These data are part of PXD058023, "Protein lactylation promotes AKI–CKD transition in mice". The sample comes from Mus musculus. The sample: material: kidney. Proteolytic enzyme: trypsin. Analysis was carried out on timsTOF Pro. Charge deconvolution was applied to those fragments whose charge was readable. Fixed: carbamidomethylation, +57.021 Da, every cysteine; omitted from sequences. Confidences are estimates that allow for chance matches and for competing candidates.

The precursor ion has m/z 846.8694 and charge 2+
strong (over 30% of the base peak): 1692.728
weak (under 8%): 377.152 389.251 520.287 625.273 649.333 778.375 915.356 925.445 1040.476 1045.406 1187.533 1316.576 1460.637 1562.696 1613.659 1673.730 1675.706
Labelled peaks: y(2) at 389.251, y(3) at 520.287, y(4) at 649.333, y(5) at 778.375, y(6) at 925.445, y(7) at 1040.476, y(8) at 1187.533, y(9) at 1316.576, y(11) at 1460.637, b(4) at 377.152, b(8) at 915.356, prec at 1692.728
Best candidate: MTGSEFDFEEMK[+86.0368]R, 90%
PTMs: hydroxyisobutyrylation on K12
Calculated monoisotopic mass: 1691.7171 Da
Share of listed intensity explained: 91%
Bond coverage: 9 of 12
Protein match: Rab GDP dissociation inhibitor beta (Gdi2, Q61598)
Protein positions: 424-436
Species: Mus musculus